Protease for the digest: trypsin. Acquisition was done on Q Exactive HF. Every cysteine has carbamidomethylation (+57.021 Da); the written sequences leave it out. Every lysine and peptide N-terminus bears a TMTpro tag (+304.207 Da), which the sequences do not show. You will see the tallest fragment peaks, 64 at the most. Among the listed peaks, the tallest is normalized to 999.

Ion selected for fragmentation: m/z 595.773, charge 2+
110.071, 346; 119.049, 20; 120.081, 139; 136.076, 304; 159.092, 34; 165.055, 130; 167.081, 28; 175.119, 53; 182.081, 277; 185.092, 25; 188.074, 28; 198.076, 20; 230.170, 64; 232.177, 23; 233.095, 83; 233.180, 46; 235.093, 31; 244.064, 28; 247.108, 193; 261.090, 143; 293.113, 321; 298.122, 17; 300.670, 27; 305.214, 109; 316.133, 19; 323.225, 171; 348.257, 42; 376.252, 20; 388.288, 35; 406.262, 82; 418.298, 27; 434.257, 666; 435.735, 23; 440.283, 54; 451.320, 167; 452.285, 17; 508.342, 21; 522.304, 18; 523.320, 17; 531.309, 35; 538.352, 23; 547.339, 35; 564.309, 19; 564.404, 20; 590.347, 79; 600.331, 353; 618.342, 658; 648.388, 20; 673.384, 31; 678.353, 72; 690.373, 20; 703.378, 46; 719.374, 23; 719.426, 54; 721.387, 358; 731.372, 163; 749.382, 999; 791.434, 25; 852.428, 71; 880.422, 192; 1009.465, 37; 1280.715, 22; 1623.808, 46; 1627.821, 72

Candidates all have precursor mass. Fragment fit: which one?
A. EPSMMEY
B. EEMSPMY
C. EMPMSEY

Candidate A, EPSMMEY. Ion matches (b and y): 7 for A, 3 for B and 4 for C.

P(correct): 99%
Ions assigned: 136.076 [immonium Y] | 167.081 [internal PS-H2O] | 182.081 [y1] | 185.092 [internal PS] | 233.095 [internal ME-CO] | 261.090 [internal ME] | 293.113 [y2-H2O] | 298.122 [internal PSM-H2O] | 305.214 [intact tag] | 316.133 [internal PSM] | 406.262 [a1] | 434.257 [b1] | 531.309 [b2] | 590.347 [a3] | 600.331 [b3-H2O] | 618.342 [b3] | 721.387 [a4] | 731.372 [b4-H2O] | 749.382 [b4] | 852.428 [a5] | 880.422 [b5] | 1009.465 [b6]